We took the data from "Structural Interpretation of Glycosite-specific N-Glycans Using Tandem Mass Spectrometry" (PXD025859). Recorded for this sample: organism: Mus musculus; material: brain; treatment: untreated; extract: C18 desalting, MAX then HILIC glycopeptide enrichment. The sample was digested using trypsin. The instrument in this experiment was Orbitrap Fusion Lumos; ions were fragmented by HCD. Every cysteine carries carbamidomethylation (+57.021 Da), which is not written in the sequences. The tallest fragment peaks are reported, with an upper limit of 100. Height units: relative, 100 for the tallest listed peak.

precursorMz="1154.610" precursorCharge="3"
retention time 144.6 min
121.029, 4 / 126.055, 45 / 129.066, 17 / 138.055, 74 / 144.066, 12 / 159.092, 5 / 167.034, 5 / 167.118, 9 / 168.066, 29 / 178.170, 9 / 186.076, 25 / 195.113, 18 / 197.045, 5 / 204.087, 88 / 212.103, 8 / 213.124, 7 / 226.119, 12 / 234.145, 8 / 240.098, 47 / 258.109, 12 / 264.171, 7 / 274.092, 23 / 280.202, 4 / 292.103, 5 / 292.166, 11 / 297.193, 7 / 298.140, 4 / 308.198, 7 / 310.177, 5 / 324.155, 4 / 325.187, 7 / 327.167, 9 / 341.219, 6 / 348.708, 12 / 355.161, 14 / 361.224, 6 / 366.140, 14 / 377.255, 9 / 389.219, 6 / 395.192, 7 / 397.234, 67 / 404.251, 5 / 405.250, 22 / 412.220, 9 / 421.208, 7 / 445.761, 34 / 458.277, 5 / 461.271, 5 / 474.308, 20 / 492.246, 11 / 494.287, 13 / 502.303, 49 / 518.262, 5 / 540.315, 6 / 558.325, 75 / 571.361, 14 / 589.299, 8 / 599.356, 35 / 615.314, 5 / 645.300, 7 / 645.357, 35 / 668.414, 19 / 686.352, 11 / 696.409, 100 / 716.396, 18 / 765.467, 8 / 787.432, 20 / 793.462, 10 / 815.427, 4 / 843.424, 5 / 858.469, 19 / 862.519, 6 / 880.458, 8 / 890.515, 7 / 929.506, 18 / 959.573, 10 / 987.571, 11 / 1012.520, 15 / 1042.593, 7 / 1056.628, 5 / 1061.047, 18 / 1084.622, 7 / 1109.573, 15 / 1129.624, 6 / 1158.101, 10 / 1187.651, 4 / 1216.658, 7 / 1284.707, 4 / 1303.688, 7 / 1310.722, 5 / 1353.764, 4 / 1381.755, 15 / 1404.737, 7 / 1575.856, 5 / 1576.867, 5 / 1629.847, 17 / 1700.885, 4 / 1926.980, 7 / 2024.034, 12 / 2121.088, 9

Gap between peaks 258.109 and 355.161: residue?
Gap 97.052: proline (P), residue mass 97.053.

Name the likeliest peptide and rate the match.
[Acetyl]-SQPPPPPPLPPPPPPPEAPQTSSSLAAAASPGGLSK, 0.99

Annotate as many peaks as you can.
- 212.103: int PGG
- 234.145: y2
- 240.098: b2-H2O
- 258.109: b2
- 292.166: int PPP
- 298.140: int PEA
- 308.198: int PPL
- 324.155: int PPE
- 325.187: int PGGL
- 327.167: a3
- 355.161: b3
- 389.219: int PPPP
- 395.192: int PPEA
- 404.251: y4
- 405.250: int PPPL
- 412.220: int PGGLS
- 421.208: int PPPE
- 461.271: y5
- 492.246: int PPPEA
- 502.303: int PPPPL
- 518.262: int PPPPE
- 540.315: y6-H2O
- 558.325: y6
- 589.299: int PPPPEA
- 599.356: int PPPPPL
- 615.314: int PPPPPE
- 645.357: y7
- 716.396: y8
- 787.432: y9
- 815.427: y18++
- 858.469: y10
- 929.506: y11
- 1012.520: y22++
- 1042.593: y12
- 1061.047: y23++
- 1109.573: y24++
- 1129.624: y13
- 1158.101: y25++
- 1216.658: y14
- 1303.688: y15
- 1404.737: y16
- 1629.847: y18
- 1700.885: y19
- 1926.980: y21
- 2024.034: y22
- 2121.088: y23

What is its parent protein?
Deubiquitinating protein VCPIP1 (Vcpip1, Q8CDG3, Mus musculus), residues 2 to 37.